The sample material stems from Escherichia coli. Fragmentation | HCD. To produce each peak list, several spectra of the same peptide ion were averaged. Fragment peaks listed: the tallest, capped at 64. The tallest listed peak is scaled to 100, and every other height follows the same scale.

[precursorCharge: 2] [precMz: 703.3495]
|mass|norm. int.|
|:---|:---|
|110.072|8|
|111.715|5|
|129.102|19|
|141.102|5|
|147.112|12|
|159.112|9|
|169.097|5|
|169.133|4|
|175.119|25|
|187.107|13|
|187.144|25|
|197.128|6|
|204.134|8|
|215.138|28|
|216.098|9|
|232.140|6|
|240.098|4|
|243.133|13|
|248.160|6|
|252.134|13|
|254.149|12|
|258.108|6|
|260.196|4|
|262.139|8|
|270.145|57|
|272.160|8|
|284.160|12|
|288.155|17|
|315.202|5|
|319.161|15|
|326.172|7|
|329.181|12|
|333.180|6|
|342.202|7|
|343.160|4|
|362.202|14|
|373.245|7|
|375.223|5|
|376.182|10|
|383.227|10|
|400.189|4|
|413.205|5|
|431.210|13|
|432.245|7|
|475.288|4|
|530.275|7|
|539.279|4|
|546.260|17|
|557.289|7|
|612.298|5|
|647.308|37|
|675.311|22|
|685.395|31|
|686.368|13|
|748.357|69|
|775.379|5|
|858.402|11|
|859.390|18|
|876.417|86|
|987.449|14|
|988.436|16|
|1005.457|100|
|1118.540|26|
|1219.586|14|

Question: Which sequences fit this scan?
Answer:
#1 VSTLEQTTENQR	secure, 99%

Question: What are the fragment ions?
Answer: y1+ = 175.119, y4+ = 546.260, y5+ = 647.308, y6+ = 748.357, y7+ = 876.417, y8+ = 1005.457, y9+ = 1118.540, y10+ = 1219.586, b2+ = 187.107, b3+ = 288.155, y3-NH3+ = 400.189, y7-H2O+ = 858.402, y7-NH3+ = 859.390, y8-H2O+ = 987.449, y8-NH3+ = 988.436, b2-H2O+ = 169.097, b3-H2O+ = 270.145, b4-H2O+ = 383.227, a2+ = 159.112, TL-CO internal = 187.144, TL-H2O internal = 197.128, TL internal = 215.138, EQ-H2O internal = 240.098, LE internal = 243.133, EQ internal = 258.108, STLE internal = 431.210

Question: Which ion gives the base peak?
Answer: The peak at m/z 1005.457 is y8+: the last 8 residues (EQTTENQR), charge 1+.

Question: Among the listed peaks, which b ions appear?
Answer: b2 and b3.

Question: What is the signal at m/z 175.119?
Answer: The peak at m/z 175.119 is y1+: the last residue (R), charge 1+.

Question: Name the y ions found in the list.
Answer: y1, y4, y5, y6, y7, y8, y9 and y10.